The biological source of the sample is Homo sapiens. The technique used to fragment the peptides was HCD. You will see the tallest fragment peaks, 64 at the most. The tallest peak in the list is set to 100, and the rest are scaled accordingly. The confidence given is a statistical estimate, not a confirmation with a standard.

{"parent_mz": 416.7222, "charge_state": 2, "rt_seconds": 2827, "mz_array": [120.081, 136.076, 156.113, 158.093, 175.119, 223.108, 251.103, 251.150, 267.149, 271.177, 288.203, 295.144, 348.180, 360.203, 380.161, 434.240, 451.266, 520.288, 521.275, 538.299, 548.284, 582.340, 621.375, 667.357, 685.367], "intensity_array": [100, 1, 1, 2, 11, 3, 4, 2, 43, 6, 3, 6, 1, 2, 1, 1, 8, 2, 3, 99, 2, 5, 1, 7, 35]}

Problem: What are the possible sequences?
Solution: FFSYLR (prob. 99%)

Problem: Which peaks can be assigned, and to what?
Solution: y1 (175.12); y2 (288.20); y3 (451.27); y4 (538.30); y5 (685.37); b2 (295.14); y1-NH3 (158.09); y2-NH3 (271.18); y3-NH3 (434.24); y4-H2O (520.29); y4-NH3 (521.28); y5-H2O (667.36); a2 (267.15); internal SY-CO (223.11); internal SY (251.10); Imm-F (120.08); Imm-Y (136.08)

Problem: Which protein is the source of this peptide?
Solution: Structural maintenance of chromosomes protein 5 (SMC5, Q8IY18), residues 562 to 567; number of other genes with the same peptide: 4.

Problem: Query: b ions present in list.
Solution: b2.